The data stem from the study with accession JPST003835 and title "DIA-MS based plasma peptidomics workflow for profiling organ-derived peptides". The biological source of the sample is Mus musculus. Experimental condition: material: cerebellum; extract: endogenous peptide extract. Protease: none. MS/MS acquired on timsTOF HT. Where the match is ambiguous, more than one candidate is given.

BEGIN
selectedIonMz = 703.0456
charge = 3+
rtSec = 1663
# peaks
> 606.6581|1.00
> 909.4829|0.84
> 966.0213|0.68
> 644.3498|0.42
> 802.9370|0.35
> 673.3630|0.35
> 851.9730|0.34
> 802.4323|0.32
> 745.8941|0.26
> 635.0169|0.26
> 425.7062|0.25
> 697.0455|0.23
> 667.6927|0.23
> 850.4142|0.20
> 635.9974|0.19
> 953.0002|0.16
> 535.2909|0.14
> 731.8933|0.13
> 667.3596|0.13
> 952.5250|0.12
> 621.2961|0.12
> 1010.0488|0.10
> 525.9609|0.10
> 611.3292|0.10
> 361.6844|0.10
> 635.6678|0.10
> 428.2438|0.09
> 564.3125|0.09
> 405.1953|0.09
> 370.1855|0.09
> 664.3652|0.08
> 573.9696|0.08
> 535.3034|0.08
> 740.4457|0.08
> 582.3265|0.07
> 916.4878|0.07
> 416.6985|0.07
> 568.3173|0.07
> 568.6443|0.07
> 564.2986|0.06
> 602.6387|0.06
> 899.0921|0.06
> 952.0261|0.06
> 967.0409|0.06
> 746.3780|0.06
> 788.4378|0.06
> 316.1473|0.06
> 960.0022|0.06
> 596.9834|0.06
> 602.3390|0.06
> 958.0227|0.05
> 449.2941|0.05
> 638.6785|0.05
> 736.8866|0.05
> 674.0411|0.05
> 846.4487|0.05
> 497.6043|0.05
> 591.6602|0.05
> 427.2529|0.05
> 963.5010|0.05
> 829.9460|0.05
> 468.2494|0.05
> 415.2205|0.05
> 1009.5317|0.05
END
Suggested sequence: SSFKGNTQIYKHVIVDLSA, confident
PTMs: none
Calculated mass: 2106.1110 Da
Precursor error: +1.9 ppm
Matched intensity: 44%
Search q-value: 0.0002
Taxon: Mus musculus
Annotated peaks:
b16++: 909.4829
b17++: 966.0213
b14++ iso1: 802.9370
b15++: 851.9730
b14++: 802.4323
b13++: 745.8941
b8++: 425.7062
prec-H2O+++: 697.0455
b8+: 850.4142
b6+: 621.2961
y10-NH3++: 564.3125
y4+: 405.1953
b8-H2O++: 416.6985
y17++: 967.0409
y17-H2O++: 958.0227
b13-H2O++: 736.8866
int. VIVD: 427.2529
b9+: 963.5010
int. VDLS: 415.2205
b18++: 1009.5317